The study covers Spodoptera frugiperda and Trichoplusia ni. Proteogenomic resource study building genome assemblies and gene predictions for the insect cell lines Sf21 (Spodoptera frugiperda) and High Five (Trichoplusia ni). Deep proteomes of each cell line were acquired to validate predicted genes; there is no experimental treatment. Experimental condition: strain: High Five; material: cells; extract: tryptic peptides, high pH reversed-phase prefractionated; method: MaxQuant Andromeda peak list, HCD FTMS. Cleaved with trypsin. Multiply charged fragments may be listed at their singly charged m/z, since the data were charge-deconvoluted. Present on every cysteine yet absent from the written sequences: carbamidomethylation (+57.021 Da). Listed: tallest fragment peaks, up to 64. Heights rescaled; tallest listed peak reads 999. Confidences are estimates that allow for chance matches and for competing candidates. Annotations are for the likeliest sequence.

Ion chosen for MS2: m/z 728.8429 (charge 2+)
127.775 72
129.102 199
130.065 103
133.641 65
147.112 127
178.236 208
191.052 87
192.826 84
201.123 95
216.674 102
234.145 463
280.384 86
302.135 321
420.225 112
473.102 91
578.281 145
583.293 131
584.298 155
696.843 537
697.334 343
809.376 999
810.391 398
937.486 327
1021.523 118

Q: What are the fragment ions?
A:
147.112  y1 +K
234.145  y2 +S
420.225  y3 +W
583.293  y4 +Y
809.376  y6 +PE
937.486  y7 +K
578.281  y9^2 +AM[+15.9949]
302.135  b3 +VSD
129.102  y1-H2O
696.843  prec-CH4SO^2

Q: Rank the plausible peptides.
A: {"VSDAM[+15.9949]KPEYWSK": 0.99}

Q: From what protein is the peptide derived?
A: Eukaryotic translation initiation factor 3 subunit C (LOC118274724, A0A2H1V5U3, Spodoptera frugiperda), residues 369 to 380; it is shared, with other genes numbering 1.

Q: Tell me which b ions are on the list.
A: b3.

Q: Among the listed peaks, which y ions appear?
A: y1, y2, y3, y4, y6, y7 and y9.

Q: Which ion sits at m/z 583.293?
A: m/z: 583.293 | Ion: y4 | Description: the last 4 residues (YWSK), charge 1+